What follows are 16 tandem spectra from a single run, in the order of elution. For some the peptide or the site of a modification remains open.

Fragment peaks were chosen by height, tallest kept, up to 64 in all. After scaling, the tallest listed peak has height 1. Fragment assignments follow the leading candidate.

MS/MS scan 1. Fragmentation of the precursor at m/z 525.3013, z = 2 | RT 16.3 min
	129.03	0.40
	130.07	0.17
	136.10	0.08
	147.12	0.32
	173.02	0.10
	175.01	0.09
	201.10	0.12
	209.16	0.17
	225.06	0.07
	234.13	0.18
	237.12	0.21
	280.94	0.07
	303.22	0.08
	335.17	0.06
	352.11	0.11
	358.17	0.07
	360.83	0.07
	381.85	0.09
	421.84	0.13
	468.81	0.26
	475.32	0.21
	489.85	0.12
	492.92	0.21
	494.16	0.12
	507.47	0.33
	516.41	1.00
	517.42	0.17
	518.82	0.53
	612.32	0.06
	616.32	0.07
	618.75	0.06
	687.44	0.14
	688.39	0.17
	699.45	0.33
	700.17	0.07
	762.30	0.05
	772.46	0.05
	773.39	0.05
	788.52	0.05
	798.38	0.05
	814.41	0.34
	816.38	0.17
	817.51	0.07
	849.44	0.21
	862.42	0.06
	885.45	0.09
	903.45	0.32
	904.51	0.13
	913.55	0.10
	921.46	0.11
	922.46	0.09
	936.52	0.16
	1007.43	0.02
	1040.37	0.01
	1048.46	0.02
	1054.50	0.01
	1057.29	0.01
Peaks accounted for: 129.03 is y1-H2O; 147.12 is y1; 173.02 is a2; 201.10 is b2; 234.13 is y2; 335.17 is y3; 358.17 is b7²⁺; 381.85 is y7²⁺; 468.81 is y9²⁺; 516.41 is p-H2O²⁺; 762.30 is y7; 788.52 is a8; 798.38 is b8-H2O; 816.38 is b8; 817.51 is b8 13C; 849.44 is y8; 885.45 is b9-H2O; 903.45 is b9; 904.51 is b9 13C; 936.52 is y9
Proposed peptides:
* LSSLRASTSK (secure, 99%)

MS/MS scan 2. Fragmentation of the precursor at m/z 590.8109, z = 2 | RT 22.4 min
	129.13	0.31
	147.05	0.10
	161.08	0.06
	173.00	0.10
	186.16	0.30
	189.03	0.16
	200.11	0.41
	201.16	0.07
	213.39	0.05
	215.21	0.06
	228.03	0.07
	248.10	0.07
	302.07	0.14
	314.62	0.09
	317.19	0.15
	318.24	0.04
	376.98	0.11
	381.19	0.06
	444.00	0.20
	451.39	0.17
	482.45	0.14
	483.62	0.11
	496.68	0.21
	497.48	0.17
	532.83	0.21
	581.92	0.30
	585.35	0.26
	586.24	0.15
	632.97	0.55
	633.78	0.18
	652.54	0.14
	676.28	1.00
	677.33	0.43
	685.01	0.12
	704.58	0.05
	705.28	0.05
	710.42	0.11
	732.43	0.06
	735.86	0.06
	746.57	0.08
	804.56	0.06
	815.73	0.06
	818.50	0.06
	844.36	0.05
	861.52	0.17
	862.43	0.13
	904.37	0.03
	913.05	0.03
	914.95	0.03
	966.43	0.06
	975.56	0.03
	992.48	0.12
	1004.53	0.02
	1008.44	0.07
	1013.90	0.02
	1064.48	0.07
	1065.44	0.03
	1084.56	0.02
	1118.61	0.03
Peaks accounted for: 161.08 is a2; 189.03 is b2; 302.07 is b3-H2O; 376.98 is b4; 451.39 is y3; 496.68 is y8²⁺; 581.92 is p-H2O²⁺; 676.28 is y5; 677.33 is y5 13C; 804.56 is y6; 844.36 is y7-NH3; 861.52 is y7; 975.56 is y8-NH3; 992.48 is y8
Proposed peptides:
* STMGKPQRLY (probable, 95%)

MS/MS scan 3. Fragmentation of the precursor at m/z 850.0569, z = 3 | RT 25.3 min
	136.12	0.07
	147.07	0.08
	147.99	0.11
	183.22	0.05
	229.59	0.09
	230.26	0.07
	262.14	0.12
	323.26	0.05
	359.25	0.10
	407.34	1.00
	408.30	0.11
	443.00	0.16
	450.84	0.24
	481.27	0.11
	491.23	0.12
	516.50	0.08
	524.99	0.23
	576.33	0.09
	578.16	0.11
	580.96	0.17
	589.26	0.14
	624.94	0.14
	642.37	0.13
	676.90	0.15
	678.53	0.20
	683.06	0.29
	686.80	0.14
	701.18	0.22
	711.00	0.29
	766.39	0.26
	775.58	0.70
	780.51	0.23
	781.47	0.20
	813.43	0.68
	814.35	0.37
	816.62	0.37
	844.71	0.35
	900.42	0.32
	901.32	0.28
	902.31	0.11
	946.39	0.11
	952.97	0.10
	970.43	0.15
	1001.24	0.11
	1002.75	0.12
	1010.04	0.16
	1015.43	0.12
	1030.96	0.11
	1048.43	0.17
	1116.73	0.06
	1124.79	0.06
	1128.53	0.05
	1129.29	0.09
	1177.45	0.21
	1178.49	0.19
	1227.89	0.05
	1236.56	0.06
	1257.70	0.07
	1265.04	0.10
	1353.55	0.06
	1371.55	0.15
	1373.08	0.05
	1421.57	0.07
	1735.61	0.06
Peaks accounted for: 136.12 is Imm-Y; 147.07 is y1; 262.14 is y2; 407.34 is y7²⁺; 450.84 is y8²⁺; 491.23 is y4; 524.99 is b9²⁺; 589.26 is b10²⁺; 642.37 is b6; 686.80 is y13²⁺; 711.00 is b13²⁺; 766.39 is b14-H2O²⁺; 775.58 is b14²⁺; 813.43 is y7; 814.35 is y7 13C; 816.62 is y22³⁺; 900.42 is y8; 1048.43 is b9; 1128.53 is y10; 1177.45 is b10; 1178.49 is b10 13C; 1257.70 is y11; 1353.55 is y13-H2O; 1371.55 is y13; 1735.61 is b16
Proposed peptides:
* TGQRAQENYEGGEEVSPPQTKDQ (secure, 99%)

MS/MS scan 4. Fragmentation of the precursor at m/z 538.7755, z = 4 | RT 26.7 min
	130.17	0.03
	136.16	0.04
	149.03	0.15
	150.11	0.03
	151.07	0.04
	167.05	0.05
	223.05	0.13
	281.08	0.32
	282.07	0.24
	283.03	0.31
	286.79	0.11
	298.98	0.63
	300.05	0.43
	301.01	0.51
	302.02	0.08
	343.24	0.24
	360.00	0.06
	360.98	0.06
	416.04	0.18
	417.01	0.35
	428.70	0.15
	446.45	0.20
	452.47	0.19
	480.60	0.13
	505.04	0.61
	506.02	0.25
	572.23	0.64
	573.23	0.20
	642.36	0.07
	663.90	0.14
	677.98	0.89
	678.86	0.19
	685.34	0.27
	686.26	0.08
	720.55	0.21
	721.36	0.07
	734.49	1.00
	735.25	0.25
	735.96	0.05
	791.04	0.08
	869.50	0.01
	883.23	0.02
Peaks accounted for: 130.17 is y1-NH3; 136.16 is Imm-Y; 286.79 is y6²⁺; 343.24 is y7²⁺; 452.47 is b11³⁺; 572.23 is y6; 573.23 is y6 13C; 642.36 is b10²⁺; 677.98 is b11²⁺; 685.34 is y7; 686.26 is y7 13C; 734.49 is b12²⁺; 791.04 is b13²⁺; 869.50 is y9
Proposed peptides:
* DYPRRANHWSAIIGGSHSK (probable, 90%)

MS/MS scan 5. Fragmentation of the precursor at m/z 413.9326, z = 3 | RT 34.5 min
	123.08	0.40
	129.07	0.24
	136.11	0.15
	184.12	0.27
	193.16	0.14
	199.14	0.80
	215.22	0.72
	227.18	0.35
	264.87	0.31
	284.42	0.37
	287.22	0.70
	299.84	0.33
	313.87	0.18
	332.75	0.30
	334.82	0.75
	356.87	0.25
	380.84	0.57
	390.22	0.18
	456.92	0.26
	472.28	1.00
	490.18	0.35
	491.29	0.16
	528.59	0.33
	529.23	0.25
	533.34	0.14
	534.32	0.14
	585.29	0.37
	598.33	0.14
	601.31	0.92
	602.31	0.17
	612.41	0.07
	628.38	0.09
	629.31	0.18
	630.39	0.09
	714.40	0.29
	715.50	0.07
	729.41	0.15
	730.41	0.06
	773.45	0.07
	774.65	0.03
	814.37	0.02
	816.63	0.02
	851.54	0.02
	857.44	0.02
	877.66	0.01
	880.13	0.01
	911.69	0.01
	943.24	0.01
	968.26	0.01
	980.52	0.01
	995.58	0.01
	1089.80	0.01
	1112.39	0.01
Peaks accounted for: no ion series assigned
Proposed peptides: unidentified

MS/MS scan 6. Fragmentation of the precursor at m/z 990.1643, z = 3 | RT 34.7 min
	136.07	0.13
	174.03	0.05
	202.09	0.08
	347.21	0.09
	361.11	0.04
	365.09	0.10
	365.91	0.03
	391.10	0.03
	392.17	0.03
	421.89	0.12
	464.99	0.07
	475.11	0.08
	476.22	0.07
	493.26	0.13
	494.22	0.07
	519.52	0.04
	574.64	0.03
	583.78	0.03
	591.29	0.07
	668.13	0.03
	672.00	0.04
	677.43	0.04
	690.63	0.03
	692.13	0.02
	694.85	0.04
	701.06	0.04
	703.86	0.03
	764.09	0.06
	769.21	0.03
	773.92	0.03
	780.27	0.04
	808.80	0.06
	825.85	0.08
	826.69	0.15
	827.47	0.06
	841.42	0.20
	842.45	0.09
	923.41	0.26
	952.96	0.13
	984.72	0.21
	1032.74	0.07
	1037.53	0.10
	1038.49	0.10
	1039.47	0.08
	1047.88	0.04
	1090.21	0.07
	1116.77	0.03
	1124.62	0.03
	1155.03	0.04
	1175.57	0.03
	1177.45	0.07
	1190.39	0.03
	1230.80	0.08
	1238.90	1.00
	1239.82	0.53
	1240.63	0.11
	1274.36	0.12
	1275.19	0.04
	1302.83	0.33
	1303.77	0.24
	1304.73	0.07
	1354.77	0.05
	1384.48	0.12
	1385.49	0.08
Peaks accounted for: 136.07 is Imm-Y; 174.03 is a2; 202.09 is b2; 347.21 is b3-H2O; 365.09 is b3; 365.91 is b3 13C; 475.11 is b5-H2O; 493.26 is b5; 677.43 is y12²⁺; 694.85 is b13²⁺; 841.42 is y7; 842.45 is y7 13C; 923.41 is y8-NH3 or y25³⁺; 1032.74 is y18²⁺; 1037.53 is y9; 1090.21 is y19²⁺; 1190.39 is y21²⁺; 1238.90 is y22²⁺; 1274.36 is y23²⁺; 1302.83 is y24²⁺; 1384.48 is y25²⁺
Proposed peptides:
* NSYGAPAEDIKQNQVSTQPVPQEPSRK (secure, 99%)

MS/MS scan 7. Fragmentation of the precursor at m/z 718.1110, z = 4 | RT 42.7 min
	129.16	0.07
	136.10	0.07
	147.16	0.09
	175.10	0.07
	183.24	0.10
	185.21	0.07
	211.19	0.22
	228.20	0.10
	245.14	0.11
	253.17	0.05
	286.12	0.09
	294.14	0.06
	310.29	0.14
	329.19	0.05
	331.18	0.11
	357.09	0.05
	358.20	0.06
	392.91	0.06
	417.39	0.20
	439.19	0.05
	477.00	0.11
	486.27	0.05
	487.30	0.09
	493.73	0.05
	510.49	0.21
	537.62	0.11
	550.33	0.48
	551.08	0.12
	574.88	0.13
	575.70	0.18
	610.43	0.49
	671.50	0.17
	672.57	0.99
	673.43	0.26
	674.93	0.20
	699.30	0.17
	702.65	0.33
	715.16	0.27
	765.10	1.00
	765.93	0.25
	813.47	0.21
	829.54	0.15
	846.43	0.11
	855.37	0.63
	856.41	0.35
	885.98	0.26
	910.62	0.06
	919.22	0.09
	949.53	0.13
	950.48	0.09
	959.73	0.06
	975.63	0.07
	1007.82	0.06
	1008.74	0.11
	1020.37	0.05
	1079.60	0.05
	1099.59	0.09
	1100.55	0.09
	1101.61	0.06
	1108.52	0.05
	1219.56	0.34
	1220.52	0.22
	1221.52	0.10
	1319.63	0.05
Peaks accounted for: 129.16 is y1-H2O; 147.16 is y1; 185.21 is b2; 228.20 is a3; 392.91 is b7²⁺; 477.00 is b9²⁺; 510.49 is y14³⁺; 550.33 is b10²⁺; 610.43 is y11²⁺; 671.50 is b12²⁺; 672.57 is y18³⁺; 765.10 is y14²⁺; 829.54 is y15²⁺; 846.43 is y8-H2O or b23³⁺; 855.37 is b8; 856.41 is b8 13C; 885.98 is y16²⁺; 959.73 is y17²⁺; 1007.82 is y18²⁺; 1099.59 is b10; 1219.56 is y11; 1220.52 is y11 13C
Proposed peptides:
* LAARQEDAPM(+15.99)IEPLVPEETKQSSGEK (probable, 90%)

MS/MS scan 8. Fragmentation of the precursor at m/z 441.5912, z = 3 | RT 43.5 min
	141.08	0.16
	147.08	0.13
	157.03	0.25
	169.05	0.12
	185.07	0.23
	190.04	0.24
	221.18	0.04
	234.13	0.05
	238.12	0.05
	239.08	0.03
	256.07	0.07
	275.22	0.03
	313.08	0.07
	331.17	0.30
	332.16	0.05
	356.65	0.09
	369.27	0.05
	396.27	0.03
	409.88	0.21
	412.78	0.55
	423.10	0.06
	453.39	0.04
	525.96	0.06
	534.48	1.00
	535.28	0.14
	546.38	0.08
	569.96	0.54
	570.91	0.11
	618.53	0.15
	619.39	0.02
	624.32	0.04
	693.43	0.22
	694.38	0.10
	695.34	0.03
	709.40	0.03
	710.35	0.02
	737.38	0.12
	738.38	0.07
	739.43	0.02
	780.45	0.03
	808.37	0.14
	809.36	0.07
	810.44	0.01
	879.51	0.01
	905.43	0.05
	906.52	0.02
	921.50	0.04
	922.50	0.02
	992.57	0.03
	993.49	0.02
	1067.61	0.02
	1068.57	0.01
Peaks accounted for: 147.08 is y1; 157.03 is a2; 185.07 is b2; 234.13 is y2; 238.12 is b3-H2O; 256.07 is b3; 313.08 is y3-H2O; 331.17 is y3; 356.65 is y9³⁺; 412.78 is y11³⁺; 534.48 is y9²⁺; 569.96 is y10²⁺; 618.53 is y11²⁺; 693.43 is b7; 694.38 is b7 13C; 879.51 is b8; 992.57 is b9; 993.49 is b9 13C; 1067.61 is y9; 1068.57 is y9 13C
Proposed peptides:
* SPAPARLWLPSK (secure, 98%)

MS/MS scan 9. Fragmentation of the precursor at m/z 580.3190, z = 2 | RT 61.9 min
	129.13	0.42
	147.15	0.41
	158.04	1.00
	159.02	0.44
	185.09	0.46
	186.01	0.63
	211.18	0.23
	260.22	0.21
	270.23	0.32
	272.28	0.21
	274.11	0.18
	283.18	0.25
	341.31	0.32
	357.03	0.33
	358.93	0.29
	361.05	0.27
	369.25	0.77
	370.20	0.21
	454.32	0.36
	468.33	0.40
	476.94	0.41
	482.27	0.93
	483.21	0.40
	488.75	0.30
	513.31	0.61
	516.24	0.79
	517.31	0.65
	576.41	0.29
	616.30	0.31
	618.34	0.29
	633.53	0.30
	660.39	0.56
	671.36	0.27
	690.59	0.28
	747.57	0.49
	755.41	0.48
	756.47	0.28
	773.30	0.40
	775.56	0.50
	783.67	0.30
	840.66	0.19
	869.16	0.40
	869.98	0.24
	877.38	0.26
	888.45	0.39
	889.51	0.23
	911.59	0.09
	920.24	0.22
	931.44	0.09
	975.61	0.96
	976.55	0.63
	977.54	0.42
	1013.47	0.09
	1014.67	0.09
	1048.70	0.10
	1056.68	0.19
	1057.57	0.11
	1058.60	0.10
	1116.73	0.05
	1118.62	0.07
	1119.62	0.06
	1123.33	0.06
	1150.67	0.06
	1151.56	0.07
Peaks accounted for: no ion series assigned
Proposed peptides: unidentified

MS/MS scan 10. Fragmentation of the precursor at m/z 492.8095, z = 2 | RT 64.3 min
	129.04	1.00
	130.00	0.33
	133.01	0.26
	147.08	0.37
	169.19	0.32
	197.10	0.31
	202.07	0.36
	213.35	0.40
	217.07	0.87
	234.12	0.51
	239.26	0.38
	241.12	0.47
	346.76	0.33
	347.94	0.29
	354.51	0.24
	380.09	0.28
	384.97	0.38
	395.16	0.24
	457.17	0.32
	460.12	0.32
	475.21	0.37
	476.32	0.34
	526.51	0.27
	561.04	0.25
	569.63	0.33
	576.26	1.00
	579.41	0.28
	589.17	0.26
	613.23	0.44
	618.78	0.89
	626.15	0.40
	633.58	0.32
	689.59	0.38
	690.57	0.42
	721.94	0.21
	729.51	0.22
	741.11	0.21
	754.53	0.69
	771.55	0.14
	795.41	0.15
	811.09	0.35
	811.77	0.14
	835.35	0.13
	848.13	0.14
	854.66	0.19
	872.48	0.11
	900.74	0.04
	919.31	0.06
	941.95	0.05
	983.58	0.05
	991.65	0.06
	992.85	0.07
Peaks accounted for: no ion series assigned
Proposed peptides: no reliable match

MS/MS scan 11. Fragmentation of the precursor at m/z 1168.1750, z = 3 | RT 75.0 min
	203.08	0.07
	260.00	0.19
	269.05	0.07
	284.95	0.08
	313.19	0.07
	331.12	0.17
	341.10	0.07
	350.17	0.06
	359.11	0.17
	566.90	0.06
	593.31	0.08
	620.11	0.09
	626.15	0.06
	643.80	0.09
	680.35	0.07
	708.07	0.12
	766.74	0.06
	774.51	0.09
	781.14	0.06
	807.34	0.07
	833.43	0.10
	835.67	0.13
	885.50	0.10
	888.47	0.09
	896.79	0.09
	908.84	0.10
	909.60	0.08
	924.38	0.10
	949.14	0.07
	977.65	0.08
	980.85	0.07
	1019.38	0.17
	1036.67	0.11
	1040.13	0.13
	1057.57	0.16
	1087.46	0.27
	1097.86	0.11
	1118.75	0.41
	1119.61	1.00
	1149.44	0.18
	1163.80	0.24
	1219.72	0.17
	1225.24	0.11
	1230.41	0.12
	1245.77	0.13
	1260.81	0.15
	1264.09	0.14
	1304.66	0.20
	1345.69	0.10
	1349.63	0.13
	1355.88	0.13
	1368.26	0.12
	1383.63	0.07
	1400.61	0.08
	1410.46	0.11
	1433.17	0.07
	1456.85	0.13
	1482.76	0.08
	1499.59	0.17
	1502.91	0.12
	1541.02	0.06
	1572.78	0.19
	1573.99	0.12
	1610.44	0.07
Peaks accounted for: 203.08 is b2; 260.00 is b3; 331.12 is a4; 341.10 is b4-H2O; 359.11 is b4; 593.31 is b6; 643.80 is y11²⁺; 680.35 is a7; 708.07 is b7; 1118.75 is y20²⁺; 1149.44 is b12-H2O; 1225.24 is y22²⁺; 1260.81 is y23²⁺; 1345.69 is b14-H2O; 1383.63 is y12-NH3; 1400.61 is y12; 1499.59 is y28²⁺; 1572.78 is y29²⁺
Proposed peptides:
* SDGVFSDTSSAIVPSTHMPDANPEFSSGEM(+15.99)QMK (uncertain, 55%)
* SDGVFSDTSSAIVPSTHMPDANPEFSSGEMQM(+15.99)K (outside chance, 35%)

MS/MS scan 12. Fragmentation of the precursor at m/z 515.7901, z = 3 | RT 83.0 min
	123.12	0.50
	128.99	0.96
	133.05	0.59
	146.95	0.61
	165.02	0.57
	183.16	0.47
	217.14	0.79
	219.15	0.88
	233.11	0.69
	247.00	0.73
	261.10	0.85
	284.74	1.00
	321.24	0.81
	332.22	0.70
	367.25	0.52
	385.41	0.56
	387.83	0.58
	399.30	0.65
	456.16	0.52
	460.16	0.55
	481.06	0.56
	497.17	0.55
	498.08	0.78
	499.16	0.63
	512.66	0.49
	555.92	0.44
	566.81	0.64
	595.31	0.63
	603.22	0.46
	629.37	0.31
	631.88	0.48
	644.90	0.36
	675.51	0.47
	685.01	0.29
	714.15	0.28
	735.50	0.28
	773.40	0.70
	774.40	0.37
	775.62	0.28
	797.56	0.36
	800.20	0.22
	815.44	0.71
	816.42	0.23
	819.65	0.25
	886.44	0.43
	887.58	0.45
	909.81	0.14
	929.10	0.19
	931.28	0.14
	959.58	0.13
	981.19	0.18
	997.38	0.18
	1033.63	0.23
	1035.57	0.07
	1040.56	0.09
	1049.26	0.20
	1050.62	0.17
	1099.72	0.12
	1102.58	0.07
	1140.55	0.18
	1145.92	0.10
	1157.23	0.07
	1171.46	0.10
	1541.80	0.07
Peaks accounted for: no ion series assigned
Proposed peptides: unidentified

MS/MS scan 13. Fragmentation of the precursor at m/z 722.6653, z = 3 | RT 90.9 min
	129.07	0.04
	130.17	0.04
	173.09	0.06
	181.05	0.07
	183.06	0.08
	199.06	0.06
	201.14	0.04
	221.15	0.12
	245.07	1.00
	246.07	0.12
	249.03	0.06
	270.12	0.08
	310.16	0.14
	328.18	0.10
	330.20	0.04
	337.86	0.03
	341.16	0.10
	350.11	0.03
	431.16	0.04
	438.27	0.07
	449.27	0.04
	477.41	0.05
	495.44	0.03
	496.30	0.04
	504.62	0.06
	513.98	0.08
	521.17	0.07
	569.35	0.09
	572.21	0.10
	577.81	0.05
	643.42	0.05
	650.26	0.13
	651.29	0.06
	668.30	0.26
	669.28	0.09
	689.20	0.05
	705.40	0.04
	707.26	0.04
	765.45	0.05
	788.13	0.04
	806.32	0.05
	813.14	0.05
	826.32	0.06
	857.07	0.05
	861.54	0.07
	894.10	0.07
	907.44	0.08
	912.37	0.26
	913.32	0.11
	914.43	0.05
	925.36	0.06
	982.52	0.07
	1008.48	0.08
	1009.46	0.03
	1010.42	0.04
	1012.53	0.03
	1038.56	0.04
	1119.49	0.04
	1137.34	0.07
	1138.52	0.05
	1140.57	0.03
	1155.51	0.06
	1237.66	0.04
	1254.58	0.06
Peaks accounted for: no ion series assigned
Proposed peptides: no peptide assigned

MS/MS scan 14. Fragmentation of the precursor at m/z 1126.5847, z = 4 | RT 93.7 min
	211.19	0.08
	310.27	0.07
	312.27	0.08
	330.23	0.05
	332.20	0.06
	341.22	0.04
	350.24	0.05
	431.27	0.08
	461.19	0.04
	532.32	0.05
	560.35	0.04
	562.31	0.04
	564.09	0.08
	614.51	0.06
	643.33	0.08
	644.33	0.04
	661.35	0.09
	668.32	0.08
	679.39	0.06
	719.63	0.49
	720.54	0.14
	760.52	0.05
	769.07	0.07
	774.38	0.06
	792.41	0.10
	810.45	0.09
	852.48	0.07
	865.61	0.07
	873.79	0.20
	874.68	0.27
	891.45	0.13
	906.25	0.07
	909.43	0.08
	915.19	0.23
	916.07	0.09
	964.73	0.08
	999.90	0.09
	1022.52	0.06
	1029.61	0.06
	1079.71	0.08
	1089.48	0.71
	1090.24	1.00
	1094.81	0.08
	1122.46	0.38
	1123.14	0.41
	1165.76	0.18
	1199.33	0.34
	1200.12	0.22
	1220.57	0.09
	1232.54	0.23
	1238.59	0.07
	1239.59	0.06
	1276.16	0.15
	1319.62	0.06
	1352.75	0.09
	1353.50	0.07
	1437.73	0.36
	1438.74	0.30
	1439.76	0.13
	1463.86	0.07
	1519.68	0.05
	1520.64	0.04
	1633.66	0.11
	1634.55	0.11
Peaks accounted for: no ion series assigned
Proposed peptides: none found

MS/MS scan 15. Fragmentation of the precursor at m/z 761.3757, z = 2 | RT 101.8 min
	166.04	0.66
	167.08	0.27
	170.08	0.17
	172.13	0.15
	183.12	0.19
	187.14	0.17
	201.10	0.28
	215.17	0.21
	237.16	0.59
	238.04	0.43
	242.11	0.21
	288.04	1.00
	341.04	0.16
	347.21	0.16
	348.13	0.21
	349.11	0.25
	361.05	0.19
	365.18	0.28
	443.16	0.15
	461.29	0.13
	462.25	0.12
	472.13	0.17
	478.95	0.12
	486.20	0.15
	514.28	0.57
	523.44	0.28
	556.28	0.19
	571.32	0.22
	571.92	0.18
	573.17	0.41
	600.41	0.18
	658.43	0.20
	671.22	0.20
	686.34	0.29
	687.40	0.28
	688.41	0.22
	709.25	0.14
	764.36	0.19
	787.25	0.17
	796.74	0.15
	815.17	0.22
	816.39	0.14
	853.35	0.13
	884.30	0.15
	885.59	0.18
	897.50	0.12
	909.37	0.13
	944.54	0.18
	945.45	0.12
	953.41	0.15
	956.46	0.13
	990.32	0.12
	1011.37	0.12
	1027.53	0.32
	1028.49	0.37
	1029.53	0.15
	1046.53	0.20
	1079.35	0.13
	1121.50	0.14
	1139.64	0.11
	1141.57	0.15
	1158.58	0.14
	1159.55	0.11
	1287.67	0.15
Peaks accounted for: no ion series assigned
Proposed peptides: unidentified

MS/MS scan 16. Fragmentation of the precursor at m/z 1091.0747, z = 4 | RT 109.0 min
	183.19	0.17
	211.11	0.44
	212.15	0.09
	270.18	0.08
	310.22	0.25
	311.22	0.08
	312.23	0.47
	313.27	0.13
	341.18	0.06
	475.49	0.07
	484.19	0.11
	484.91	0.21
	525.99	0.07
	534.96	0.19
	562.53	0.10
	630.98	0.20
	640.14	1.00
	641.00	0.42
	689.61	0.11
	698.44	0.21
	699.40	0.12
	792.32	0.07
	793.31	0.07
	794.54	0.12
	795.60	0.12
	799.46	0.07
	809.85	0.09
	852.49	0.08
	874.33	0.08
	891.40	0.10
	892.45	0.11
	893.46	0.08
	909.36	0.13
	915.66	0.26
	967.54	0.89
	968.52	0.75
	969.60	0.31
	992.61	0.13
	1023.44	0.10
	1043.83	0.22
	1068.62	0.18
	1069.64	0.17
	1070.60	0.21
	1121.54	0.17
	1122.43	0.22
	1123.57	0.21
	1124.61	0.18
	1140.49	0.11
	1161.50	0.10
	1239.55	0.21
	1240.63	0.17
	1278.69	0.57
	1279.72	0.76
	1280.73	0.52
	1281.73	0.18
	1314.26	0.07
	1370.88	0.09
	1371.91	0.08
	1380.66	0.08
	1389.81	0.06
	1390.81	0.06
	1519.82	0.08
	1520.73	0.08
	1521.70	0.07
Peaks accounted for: no ion series assigned
Proposed peptides: no peptide assigned

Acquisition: The analysed material came from Mus musculus. Synaptic membranes from P15 brains; IP with anti-GluD1 or rabbit IgG cross-linked to protein G magnetic beads; on-bead trypsin/LysC digestion, C18 StageTip; nanoLC C18 50 cm, 100 min gradient; Orbitrap Fusion, HCD, ion trap MS/MS. Conditions of this sample: strain: Swiss; material: brain synaptic membrane fraction; time: postnatal day 15; extract: immunoprecipitation, on-bead tryptic digest. Digestion: trypsin. The spectra come from Orbitrap Fusion Lumos, and fragmentation was by HCD. Fragments were measured at unit resolution, so match them within 0.5 m/z.